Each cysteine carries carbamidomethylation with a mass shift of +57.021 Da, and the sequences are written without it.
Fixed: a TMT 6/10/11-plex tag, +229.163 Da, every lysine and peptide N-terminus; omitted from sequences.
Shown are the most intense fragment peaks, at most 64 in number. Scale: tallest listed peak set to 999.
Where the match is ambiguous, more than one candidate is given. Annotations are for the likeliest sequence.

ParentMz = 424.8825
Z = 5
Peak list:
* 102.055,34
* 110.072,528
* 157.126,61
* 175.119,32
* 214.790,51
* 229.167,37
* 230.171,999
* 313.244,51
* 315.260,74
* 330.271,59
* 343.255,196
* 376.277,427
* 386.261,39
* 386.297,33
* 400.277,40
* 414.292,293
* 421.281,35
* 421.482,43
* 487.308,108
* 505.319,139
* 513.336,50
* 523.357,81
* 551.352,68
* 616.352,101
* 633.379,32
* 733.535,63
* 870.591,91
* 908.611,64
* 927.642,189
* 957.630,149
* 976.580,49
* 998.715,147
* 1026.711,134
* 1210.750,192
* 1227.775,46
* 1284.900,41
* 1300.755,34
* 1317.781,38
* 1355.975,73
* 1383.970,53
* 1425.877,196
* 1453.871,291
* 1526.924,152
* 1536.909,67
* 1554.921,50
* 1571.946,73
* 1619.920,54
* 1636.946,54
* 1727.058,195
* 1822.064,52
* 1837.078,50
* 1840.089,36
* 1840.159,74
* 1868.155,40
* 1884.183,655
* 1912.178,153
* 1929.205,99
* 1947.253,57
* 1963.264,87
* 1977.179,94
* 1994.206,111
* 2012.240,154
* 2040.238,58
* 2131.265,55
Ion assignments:
376.277 y1 +K
733.535 y2 +K
870.591 y3 +H
957.630 y4 +S
400.277 b2 +AV
927.642 b5 +LKG
1026.711 b6 +V
998.715 a6
421.281 precursor-H2O(5+)
421.482 precursor-NH3(5+)
110.072 imm. H
230.171 tag ion
Candidate: AVLKGVHSHKK (99%)
Bonds covered: 7 of 10
Organism: Homo sapiens
Residues the ladder does not order: A1-V2, L3-G5

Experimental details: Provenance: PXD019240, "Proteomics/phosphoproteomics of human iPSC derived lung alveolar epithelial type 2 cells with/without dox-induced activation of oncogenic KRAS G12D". Organism of origin: Homo sapiens. Sample conditions: strain: iPSC line with NKX2-1 GFP and SFTPC tdTomato reporters; material: iPSC-derived alveolar epithelial type 2 cells; genotype: doxycycline-inducible KRAS G12D in AAVS1; extract: whole proteome; tmt mix: doxycycline vs vehicle. For digestion, trypsin was used. Acquired on Q Exactive HF-X. Multiply charged fragments may be listed at their singly charged m/z, since the data were charge-deconvoluted.